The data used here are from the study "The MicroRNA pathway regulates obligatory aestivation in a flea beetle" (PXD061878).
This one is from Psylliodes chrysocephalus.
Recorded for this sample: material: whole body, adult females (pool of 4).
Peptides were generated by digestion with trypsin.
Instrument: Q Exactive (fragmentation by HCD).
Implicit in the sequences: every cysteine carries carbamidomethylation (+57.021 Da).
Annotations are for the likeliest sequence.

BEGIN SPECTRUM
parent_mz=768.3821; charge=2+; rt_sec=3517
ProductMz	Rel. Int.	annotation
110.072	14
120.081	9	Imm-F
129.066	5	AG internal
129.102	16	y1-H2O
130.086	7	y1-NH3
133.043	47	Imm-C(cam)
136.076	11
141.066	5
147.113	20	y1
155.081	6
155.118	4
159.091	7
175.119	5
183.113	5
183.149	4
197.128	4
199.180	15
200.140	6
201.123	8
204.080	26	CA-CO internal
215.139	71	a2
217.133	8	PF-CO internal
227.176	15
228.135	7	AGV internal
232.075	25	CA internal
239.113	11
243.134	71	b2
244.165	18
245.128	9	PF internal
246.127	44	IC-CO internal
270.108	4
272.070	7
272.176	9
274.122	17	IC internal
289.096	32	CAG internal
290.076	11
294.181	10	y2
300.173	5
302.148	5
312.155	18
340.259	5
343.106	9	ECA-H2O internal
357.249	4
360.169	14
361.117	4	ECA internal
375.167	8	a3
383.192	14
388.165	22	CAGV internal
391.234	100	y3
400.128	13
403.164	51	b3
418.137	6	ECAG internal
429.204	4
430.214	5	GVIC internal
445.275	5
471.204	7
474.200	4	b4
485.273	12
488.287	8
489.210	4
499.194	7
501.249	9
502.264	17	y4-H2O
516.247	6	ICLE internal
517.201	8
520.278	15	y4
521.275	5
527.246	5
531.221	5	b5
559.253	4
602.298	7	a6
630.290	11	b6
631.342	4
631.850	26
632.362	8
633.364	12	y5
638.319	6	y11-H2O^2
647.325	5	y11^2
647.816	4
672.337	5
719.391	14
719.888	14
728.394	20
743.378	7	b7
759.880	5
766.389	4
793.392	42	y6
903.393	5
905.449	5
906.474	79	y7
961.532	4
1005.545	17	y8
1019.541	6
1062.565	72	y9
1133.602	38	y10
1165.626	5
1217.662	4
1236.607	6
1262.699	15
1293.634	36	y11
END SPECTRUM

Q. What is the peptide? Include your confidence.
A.
1. IECAGVICLEPFK - firm, 99%